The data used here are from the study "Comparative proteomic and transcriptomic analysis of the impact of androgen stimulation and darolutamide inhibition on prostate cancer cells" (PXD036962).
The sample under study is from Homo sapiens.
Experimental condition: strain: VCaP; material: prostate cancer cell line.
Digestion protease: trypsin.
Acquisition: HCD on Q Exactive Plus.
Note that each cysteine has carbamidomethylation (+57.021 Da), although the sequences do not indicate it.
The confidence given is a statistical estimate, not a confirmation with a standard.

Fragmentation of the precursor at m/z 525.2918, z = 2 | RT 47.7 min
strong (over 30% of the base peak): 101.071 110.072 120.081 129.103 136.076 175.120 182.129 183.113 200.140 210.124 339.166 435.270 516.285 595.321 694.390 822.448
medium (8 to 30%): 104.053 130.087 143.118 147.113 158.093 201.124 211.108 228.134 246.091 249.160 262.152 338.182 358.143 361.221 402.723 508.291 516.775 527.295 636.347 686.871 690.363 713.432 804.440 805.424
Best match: QVQVSFVSR
Conf.: 99%
PTMs: none
Formula: C46H76N14O14
Calculated mass: 1048.5665 Da
Share of listed intensity explained: 58%
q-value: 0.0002
Source protein: DmX-like protein 1 (DMXL1, Q9Y485)
Location: 521-529
Organism: Homo sapiens
Explained peaks:
595.321 y5
822.448 y7
120.081 immonium F
175.120 y1
694.390 y6
200.140 a2
339.166 b3-NH3
101.071 a1
210.124 b2-H2O
516.285 precursor-H2O++
228.134 b2
211.108 b2-NH3
516.775 precursor-NH3++
508.291 y4
805.424 y7-NH3
338.182 b3-H2O
361.221 y3
262.152 y2
804.440 y7-H2O
158.093 y1-NH3
402.723 y7-H2O++